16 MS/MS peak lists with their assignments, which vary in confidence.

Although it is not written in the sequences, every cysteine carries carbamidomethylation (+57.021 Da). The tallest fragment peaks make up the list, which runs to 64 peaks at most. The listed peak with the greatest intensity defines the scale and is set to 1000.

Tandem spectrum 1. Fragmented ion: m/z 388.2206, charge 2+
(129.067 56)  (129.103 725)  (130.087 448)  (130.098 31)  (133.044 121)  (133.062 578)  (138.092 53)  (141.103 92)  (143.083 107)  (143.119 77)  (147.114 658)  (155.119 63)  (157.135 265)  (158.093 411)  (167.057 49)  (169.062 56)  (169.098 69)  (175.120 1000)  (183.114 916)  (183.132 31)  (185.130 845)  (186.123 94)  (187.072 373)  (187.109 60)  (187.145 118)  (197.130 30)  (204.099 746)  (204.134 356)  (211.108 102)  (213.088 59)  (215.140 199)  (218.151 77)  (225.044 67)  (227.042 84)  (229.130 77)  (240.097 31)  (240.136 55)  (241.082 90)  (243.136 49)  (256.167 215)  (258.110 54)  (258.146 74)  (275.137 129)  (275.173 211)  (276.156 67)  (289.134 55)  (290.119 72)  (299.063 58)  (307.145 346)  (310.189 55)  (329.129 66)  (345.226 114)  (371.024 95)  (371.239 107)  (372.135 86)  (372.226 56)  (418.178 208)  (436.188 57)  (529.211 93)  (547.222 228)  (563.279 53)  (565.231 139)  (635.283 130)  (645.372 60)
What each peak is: {"147.114": "y1 +K", "276.156": "y2 +E", "186.123": "b2 +KG", "129.103": "y1-H2O", "130.087": "y1-NH3", "258.146": "y2-H2O", "243.136": "y4-H2O++", "169.098": "b2-NH3"}
Call: KGSQVEK
Probability correct: 30%
Also possible: KGLDSAGK (5%)
More than one peptide fits the precursor and some of the fragments.
Measured neutral mass: 774.427 Da

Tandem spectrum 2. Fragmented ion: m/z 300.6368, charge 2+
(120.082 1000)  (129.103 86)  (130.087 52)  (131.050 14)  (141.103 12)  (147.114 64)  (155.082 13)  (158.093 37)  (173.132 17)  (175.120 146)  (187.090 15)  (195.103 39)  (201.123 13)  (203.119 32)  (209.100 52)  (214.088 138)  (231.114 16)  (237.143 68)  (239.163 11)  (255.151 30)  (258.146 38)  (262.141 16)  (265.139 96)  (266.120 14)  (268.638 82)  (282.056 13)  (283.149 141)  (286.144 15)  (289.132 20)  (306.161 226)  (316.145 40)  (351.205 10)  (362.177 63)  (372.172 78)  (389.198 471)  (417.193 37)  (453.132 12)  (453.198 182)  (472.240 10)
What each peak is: none
Call: no reliable match
Measured neutral mass: 599.259 Da

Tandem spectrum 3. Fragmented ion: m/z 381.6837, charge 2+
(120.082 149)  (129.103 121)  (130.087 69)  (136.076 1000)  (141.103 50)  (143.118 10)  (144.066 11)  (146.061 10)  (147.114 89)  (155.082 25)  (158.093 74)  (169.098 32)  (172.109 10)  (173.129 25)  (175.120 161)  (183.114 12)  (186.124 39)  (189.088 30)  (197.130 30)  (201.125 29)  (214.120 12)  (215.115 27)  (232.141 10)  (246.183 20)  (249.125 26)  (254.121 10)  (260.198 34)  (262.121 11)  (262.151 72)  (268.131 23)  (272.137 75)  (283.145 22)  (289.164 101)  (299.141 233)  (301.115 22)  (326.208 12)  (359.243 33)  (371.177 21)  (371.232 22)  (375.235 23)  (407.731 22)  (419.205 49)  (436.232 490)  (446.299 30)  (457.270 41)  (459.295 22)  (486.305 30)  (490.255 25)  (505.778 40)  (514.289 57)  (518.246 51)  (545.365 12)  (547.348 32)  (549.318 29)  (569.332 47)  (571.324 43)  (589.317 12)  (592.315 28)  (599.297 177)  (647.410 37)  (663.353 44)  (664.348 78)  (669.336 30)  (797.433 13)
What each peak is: none
Call: unknown
Measured neutral mass: 761.353 Da

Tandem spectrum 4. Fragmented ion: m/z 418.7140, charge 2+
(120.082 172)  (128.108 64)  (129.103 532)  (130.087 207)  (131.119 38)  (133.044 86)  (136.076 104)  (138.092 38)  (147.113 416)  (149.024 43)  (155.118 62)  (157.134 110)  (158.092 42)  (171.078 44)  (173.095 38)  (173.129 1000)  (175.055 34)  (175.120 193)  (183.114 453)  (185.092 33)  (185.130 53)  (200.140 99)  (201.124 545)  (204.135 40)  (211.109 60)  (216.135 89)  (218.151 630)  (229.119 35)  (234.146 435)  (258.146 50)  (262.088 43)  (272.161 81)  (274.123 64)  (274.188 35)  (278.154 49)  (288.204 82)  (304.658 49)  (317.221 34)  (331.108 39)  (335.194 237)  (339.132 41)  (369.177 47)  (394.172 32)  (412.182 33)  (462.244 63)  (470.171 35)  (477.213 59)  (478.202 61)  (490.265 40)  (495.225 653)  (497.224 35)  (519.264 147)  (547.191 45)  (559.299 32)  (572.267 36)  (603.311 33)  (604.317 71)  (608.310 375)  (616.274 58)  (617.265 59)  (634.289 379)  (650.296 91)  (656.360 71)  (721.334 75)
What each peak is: {"147.113": "y1 +K", "234.146": "y2 +S", "335.194": "y3 +T", "495.225": "y4 +C", "608.310": "y5 +I", "304.658": "y5++", "229.119": "b2 +EV", "129.103": "y1-H2O", "130.087": "y1-NH3", "216.135": "y2-H2O", "477.213": "y4-H2O", "478.202": "y4-NH3", "211.109": "b2-H2O", "201.124": "a2", "133.044": "imm C(cam)"}
Call: EVICTSK
Probability correct: 90%
PTMs: only the fixed ones
Formula: C34H61N9O13S
Explained intensity: 43%
Taxon: Arabidopsis thaliana
Measured neutral mass: 835.413 Da

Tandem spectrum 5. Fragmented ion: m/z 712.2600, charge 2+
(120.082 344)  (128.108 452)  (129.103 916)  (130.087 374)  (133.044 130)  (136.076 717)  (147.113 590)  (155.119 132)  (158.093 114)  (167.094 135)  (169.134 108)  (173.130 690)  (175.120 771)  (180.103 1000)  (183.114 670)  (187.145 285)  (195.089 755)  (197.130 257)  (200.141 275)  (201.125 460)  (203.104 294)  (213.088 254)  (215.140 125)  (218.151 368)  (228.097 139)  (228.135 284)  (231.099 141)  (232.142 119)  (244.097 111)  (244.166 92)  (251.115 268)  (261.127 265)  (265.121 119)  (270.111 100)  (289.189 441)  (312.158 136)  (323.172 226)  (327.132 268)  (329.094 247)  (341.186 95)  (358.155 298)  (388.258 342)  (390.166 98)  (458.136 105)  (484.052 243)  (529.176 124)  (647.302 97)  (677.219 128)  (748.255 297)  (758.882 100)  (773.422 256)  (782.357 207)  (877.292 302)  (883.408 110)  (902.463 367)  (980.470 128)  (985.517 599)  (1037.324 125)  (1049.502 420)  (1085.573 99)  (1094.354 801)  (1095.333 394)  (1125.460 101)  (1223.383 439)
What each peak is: none
Call: none found
Measured neutral mass: 1422.505 Da

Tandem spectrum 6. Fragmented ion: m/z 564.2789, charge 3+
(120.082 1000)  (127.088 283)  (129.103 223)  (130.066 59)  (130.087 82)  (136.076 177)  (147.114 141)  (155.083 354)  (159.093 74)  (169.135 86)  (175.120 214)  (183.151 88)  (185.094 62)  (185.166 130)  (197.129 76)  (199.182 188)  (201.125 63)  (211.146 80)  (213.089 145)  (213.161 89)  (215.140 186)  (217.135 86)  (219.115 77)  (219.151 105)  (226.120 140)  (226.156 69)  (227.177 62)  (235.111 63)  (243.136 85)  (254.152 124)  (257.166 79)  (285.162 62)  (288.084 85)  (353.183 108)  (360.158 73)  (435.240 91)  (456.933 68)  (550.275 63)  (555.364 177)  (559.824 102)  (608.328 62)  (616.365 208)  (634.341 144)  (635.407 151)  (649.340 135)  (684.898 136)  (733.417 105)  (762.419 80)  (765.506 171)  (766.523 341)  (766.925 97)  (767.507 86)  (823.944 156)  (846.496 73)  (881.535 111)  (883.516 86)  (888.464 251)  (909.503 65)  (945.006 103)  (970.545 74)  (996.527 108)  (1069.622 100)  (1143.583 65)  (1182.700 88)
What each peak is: none
Call: unassigned
Measured neutral mass: 1689.815 Da

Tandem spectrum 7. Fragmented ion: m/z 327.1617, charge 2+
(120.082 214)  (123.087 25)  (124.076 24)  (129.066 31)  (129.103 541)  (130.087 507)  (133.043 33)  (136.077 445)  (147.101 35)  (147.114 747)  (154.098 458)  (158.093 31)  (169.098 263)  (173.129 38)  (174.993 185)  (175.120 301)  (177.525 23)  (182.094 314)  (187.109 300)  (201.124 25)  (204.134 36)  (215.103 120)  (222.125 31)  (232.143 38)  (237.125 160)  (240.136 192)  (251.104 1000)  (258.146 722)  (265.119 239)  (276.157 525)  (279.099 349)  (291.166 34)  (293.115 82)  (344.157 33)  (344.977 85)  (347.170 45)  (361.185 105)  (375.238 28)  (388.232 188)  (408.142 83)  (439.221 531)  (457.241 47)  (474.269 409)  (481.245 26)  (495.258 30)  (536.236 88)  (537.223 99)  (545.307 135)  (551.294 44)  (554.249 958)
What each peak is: none
Call: not identified
Measured neutral mass: 652.309 Da

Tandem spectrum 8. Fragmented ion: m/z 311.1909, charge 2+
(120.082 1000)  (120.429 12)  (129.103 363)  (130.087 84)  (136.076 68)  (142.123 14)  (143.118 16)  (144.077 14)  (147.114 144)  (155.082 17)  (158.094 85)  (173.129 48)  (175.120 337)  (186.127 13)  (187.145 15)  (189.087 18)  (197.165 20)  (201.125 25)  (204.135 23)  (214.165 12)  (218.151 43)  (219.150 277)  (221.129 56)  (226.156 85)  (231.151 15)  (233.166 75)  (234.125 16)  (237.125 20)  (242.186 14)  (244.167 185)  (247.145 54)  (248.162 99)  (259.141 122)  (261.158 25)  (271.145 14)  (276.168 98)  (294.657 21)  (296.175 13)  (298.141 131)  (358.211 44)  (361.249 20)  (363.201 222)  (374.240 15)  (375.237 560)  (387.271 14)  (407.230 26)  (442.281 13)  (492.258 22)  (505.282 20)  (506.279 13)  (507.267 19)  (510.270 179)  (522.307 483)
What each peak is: none
Call: unidentified
Measured neutral mass: 620.367 Da

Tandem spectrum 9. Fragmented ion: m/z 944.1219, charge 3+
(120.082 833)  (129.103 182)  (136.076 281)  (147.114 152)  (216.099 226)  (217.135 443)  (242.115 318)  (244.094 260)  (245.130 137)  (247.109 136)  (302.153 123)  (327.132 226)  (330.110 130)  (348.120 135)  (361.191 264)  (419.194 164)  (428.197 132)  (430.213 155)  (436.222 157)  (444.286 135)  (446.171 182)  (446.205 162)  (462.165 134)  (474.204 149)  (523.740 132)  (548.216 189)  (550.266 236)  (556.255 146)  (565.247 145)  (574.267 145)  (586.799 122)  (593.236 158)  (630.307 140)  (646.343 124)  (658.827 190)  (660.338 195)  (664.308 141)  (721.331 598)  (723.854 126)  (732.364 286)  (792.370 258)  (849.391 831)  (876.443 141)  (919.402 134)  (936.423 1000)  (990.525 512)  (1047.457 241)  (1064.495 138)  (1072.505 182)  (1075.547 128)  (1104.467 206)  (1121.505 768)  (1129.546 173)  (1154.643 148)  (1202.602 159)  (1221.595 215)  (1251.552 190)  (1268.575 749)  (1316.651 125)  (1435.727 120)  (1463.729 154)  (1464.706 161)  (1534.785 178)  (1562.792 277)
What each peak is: none
Call: no peptide assigned
Measured neutral mass: 2829.344 Da

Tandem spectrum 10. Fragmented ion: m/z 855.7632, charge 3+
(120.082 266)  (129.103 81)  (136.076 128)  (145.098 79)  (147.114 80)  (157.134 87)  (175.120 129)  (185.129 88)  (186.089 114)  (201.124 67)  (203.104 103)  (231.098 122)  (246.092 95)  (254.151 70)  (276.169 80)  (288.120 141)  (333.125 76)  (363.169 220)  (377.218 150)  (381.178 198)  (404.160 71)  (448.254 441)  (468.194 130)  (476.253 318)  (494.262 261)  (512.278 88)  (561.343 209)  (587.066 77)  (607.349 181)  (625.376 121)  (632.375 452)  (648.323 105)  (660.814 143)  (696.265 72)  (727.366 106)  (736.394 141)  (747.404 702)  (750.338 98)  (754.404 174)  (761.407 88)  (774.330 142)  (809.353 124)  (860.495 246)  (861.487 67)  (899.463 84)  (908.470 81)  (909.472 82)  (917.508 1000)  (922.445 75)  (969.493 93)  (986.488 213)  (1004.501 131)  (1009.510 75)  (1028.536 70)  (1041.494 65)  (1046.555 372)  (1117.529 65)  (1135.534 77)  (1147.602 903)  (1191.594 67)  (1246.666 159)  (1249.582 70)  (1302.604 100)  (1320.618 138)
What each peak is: none
Call: no reliable match
Measured neutral mass: 2564.268 Da

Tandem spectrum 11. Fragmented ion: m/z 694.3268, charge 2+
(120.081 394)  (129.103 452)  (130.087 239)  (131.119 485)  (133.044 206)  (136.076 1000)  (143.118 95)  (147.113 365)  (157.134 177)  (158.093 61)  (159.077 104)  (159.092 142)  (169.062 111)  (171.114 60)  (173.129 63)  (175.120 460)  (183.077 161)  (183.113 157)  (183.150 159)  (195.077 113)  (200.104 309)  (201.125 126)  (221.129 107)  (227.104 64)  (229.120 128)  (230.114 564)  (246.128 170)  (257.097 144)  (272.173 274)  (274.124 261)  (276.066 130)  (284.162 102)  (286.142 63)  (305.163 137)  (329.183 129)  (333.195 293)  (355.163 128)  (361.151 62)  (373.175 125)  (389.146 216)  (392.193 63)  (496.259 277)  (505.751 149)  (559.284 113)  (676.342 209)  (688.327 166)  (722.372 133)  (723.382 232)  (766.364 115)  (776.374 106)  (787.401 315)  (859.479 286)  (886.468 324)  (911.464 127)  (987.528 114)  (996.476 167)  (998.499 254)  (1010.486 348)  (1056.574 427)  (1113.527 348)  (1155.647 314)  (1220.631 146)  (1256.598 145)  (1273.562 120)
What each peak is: none
Call: not identified
Measured neutral mass: 1386.639 Da

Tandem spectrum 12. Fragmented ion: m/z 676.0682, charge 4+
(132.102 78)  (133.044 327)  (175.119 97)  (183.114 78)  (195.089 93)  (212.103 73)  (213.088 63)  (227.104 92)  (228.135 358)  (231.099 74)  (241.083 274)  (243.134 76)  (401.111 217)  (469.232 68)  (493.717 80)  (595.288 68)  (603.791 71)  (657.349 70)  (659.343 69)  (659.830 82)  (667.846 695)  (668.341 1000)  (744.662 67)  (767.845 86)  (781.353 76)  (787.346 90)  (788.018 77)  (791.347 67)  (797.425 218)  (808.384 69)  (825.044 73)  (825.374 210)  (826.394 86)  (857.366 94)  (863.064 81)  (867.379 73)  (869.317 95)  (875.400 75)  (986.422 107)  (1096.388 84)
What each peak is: none
Call: not identified
Measured neutral mass: 2700.244 Da

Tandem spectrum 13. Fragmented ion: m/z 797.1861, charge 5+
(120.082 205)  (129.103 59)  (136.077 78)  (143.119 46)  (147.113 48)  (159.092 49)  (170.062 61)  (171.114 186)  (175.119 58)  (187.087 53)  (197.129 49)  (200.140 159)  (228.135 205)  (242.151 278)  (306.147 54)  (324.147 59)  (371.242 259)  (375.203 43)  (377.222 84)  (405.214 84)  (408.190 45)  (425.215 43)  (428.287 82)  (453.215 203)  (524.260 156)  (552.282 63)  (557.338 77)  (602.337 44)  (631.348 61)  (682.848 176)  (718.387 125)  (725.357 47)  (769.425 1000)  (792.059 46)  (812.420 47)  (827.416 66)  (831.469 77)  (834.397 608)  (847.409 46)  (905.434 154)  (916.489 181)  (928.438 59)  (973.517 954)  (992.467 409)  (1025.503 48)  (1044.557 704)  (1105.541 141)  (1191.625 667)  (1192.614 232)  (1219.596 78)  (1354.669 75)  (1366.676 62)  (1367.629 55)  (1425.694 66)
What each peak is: none
Call: unknown
Measured neutral mass: 3980.894 Da

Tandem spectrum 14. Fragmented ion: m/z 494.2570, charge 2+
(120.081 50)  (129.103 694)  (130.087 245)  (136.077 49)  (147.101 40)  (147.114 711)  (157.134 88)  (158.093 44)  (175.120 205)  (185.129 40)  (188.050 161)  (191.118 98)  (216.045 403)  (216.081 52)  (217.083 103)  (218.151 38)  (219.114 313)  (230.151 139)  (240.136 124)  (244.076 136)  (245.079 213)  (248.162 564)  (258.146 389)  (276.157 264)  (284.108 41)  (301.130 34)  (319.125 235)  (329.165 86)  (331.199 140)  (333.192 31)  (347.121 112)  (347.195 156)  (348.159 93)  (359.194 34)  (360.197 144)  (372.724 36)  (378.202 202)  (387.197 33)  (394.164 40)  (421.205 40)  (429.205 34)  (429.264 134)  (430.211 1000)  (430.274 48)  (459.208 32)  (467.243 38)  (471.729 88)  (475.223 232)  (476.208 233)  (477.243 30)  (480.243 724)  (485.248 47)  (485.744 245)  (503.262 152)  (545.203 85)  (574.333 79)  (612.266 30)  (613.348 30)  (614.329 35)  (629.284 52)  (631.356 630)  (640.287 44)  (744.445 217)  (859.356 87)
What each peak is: none
Call: not identified
Measured neutral mass: 986.499 Da

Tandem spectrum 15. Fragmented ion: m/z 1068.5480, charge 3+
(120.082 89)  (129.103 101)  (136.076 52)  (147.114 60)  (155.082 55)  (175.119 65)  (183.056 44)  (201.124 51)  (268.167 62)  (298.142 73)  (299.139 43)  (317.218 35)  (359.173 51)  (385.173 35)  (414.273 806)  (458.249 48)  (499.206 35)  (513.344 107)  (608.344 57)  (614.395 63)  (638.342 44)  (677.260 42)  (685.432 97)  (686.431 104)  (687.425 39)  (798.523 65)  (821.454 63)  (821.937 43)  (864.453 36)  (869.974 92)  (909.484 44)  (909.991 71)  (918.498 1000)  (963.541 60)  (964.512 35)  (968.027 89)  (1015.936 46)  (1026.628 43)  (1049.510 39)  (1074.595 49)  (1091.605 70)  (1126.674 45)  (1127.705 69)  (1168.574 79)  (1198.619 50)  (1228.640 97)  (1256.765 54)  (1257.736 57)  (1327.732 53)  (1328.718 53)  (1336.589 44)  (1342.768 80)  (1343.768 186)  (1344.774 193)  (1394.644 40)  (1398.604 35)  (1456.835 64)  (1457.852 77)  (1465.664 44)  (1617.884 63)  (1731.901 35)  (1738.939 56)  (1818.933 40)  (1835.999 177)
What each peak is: none
Call: unidentified
Measured neutral mass: 3202.622 Da

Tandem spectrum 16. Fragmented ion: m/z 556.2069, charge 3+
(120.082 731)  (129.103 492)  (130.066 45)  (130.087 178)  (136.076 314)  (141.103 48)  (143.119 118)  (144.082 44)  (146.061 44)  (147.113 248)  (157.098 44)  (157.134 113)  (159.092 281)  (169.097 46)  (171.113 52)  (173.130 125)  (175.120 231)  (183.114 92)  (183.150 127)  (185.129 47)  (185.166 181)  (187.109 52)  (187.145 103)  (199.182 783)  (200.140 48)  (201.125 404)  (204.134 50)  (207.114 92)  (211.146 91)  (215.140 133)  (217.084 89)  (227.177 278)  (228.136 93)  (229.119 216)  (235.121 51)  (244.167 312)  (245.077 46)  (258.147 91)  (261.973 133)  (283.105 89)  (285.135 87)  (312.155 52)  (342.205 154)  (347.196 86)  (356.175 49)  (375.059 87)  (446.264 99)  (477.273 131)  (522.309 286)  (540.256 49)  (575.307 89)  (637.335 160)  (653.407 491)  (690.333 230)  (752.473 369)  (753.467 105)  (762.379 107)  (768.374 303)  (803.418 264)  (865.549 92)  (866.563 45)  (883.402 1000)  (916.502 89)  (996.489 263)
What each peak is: none
Call: no peptide assigned
Measured neutral mass: 1665.599 Da

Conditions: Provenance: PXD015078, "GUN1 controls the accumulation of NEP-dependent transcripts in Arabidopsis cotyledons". Sample from Arabidopsis thaliana. Digestion: trypsin. These spectra were measured on Q Exactive.